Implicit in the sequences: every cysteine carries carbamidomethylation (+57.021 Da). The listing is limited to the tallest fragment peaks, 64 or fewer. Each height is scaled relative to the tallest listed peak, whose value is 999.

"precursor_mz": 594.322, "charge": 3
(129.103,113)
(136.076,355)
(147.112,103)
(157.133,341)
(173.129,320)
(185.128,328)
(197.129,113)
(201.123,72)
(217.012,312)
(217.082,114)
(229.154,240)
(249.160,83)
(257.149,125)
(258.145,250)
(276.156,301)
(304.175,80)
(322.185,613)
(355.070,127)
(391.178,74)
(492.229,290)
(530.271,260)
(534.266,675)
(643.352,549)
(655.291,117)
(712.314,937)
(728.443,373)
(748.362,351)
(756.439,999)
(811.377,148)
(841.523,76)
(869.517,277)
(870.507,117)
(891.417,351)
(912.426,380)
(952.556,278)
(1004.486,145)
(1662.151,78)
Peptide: FRPELLITVGYTDEK [0.99]
Chemical formula: C82H129N19O25; Cleavages seen: 12 of 14; Stretches of unproven order: F1-R2, P3-E4
What each peak is:
y1+	147.112
y2+	276.156
y3+	391.178
y4+	492.229
y5+	655.291
y6+	712.314
y7+	811.377
y8+	912.426
b2+	304.175
b4+	530.271
b5+	643.352
b5++	322.185
b6+	756.439
b7+	869.517
y1-H2O+	129.103
y2-H2O+	258.145
b8-H2O+	952.556
a6+	728.443
a7+	841.523
internal-TV-CO	173.129
internal-TV	201.123
internal-TD	217.082
immonium Y	136.076

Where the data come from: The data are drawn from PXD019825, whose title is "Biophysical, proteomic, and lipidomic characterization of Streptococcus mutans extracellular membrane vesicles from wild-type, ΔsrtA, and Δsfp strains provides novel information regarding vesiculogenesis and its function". The sample material stems from Streptococcus mutans serotype C. The sample: material: cytoplasmic membrane; medium: Terleckyj defined medium; genotype: sfp deletion. Cleavage enzyme: trypsin. Instrument | Q Exactive HF.